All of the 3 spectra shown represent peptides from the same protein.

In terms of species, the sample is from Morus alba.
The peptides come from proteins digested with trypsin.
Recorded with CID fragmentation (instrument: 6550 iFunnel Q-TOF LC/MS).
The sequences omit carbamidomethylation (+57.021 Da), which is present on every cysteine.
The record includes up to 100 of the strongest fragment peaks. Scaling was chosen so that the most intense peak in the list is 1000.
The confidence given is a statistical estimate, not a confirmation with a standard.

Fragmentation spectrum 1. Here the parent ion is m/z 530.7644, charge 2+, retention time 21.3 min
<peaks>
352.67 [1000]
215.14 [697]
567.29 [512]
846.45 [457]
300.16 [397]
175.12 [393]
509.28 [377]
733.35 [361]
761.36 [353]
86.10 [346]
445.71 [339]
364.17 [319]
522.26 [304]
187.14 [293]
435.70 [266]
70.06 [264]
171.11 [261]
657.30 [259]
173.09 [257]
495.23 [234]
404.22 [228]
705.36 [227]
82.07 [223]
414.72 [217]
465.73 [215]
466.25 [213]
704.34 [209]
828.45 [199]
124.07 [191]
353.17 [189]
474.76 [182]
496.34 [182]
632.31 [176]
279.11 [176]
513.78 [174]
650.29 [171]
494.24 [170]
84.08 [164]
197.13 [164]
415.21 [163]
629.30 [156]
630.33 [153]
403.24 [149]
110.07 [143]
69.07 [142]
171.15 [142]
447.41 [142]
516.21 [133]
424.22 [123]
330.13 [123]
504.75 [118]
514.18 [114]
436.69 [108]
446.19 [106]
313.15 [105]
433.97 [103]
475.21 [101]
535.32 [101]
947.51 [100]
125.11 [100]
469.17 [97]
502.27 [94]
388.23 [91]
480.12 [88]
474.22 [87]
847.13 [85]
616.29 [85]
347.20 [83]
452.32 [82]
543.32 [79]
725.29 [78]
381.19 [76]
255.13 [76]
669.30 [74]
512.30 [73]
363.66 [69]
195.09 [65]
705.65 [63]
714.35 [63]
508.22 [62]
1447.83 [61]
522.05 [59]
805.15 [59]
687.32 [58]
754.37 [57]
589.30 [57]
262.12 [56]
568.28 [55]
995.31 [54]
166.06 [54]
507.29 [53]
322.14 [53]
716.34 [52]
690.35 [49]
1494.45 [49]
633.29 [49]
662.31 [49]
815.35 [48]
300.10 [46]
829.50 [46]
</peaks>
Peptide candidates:
1. LGEGHYGTAR: 0.99
Marked peaks: 86.10 (L/I immonium), 110.07 (H immonium), 175.12 (y1), 300.16 (b3), 322.14 (YGT internal), 347.20 (y3), 352.67 (y6 2+), 381.19 (y7 2+), 404.22 (y4), 445.71 (y8 2+), 474.22 (y9 2+), 494.24 (b5), 522.26 (prec-NH3 2+), 567.29 (y5), 629.30 (a6), 657.30 (b6), 687.32 (y6-NH3), 704.34 (y6), 761.36 (y7)

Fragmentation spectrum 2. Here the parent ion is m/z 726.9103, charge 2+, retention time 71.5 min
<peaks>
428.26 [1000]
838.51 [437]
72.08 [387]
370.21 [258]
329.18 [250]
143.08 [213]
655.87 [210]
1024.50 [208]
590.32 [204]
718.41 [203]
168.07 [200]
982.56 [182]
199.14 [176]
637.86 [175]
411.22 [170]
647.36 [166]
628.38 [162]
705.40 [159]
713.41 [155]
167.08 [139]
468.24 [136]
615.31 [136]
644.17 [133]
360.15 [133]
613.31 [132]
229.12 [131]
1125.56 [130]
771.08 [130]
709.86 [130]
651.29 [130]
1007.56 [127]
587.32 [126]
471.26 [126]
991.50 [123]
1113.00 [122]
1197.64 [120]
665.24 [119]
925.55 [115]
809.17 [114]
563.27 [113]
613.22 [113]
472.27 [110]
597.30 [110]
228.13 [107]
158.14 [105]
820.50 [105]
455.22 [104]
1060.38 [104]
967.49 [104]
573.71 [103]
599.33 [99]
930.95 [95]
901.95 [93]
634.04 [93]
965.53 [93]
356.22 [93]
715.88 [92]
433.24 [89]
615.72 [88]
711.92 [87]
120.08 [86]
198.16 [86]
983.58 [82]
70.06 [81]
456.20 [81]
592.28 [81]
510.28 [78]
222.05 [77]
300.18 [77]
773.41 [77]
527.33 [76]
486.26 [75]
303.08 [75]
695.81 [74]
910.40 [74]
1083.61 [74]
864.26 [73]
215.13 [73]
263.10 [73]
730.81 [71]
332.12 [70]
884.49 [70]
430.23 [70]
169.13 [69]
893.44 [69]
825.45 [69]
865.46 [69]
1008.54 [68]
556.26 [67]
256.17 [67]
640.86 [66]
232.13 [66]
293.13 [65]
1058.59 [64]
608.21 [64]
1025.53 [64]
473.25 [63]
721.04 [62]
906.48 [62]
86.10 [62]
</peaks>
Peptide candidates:
1. [Carbamyl]-VLNTGSPITVPVGR: 0.90
Marked peaks: 70.06 (P immonium), 72.08 (V immonium), 86.10 (L/I immonium), 143.08 (b1), 256.17 (b2), 370.21 (b3), 428.26 (y4), 471.26 (b4), 527.33 (y5), 587.32 (a6), 590.32 (y12-H2O 2+), 597.30 (b6-H2O), 599.33 (y12 2+), 615.31 (b6), 628.38 (y6), 647.36 (y13-NH3 2+), 655.87 (y13 2+), 718.41 (prec-NH3 2+), 820.50 (y8-H2O), 825.45 (b8), 838.51 (y8), 925.55 (y9), 965.53 (y10-NH3), 982.56 (y10), 1007.56 (b10-H2O), 1008.54 (b10-NH3), 1083.61 (y11), 1197.64 (y12)

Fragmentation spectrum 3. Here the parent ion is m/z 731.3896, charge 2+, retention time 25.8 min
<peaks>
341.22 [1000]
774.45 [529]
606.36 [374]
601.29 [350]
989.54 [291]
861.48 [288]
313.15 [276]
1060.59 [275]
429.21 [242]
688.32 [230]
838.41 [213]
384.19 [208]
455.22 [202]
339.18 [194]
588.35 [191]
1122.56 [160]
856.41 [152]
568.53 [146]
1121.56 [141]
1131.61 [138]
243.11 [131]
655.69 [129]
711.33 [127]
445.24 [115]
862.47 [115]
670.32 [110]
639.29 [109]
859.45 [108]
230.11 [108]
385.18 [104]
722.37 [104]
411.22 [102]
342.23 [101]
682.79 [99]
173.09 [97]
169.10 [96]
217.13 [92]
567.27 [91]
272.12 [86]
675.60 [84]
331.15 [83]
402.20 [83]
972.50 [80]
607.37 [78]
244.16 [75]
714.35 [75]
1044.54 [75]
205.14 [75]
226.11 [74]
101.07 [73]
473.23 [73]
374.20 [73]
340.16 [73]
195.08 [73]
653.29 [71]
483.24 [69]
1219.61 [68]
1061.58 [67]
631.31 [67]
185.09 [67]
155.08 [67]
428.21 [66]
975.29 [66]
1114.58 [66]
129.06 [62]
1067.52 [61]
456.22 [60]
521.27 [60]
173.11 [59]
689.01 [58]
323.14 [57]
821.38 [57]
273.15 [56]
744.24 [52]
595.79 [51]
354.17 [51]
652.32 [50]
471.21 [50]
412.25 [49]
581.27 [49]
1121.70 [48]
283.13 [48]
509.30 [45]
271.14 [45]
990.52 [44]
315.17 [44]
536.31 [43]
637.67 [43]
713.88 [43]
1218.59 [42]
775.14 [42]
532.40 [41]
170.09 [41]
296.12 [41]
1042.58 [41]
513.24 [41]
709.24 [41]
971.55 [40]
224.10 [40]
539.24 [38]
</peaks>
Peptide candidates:
1. ATSAAAQSPAPPAPPK: 0.99
Marked peaks: 155.08 (b2-H2O), 169.10 (PA internal), 173.09 (b2), 230.11 (SAA internal), 271.14 (AAQ internal), 313.15 (b4-H2O), 331.15 (b4), 341.22 (y3), 374.20 (a5), 384.19 (b5-H2O), 402.20 (b5), 412.25 (y4), 445.24 (a6), 455.22 (b6-H2O), 473.23 (b6), 509.30 (y5), 601.29 (b7), 606.36 (y6), 670.32 (b8-H2O), 688.32 (b8), 722.37 (prec-H2O 2+), 774.45 (y8), 838.41 (b10-H2O), 856.41 (b10), 861.48 (y9), 972.50 (y10-NH3), 989.54 (y10), 1042.58 (y11-H2O), 1060.59 (y11), 1114.58 (y12-NH3), 1121.56 (b13), 1122.56 (b13 isotope), 1131.61 (y12), 1218.59 (b14)

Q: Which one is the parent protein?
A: ATP synthase subunit beta (L484_025862, W9R2H6, Morus notabilis).

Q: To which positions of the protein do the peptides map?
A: ATSAAAQSPAPPAPPK (51-66), VLNTGSPITVPVGR (149-162), LGEGHYGTAR (439-448).

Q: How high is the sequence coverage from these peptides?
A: 40 of its 555 residues (7%).